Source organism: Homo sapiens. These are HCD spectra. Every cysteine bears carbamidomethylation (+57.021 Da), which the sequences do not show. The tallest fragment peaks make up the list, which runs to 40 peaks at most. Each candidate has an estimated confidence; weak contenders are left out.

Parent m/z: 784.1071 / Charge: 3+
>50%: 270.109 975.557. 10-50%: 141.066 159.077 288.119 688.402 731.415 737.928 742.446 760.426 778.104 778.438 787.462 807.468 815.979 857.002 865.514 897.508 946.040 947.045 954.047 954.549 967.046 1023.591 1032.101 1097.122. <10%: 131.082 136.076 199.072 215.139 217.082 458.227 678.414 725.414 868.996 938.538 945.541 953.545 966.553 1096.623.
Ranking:
  ASELGYVFQAITLTRQRLAGR (0.90)
Elemental formula: C104H172N32O30; Monoisotopic mass: 2349.2917 Da; Mass error: +3.3 ppm; Explained intensity: 84%; Backbone bonds with an ion: 9 of 20; Species: Homo sapiens; Precursor neutral mass: 2349.299 Da; Residues the ladder does not order: A10-R21
Fragment assignments:
678.41	y12++
742.45	y13++
815.98	y14++
865.51	y15++
947.05	y16++
975.56	y17++
1032.10	y18++
688.40	y18+++
1096.62	y19++
731.42	y19+++
760.43	y20+++
159.08	b2
288.12	b3
458.23	b5
807.47	y14-NH3++
857.00	y15-NH3++
938.54	y16-NH3++
966.55	y17-H2O++
967.05	y17-NH3++
1023.59	y18-NH3++
141.07	b2-H2O
270.11	b3-H2O
131.08	a2
778.10	parent-H2O+++
778.44	parent-NH3+++
199.07	int. SE-H2O
215.14	int. IT
217.08	int. SE
136.08	imm. Y
1097.12	y19++ iso1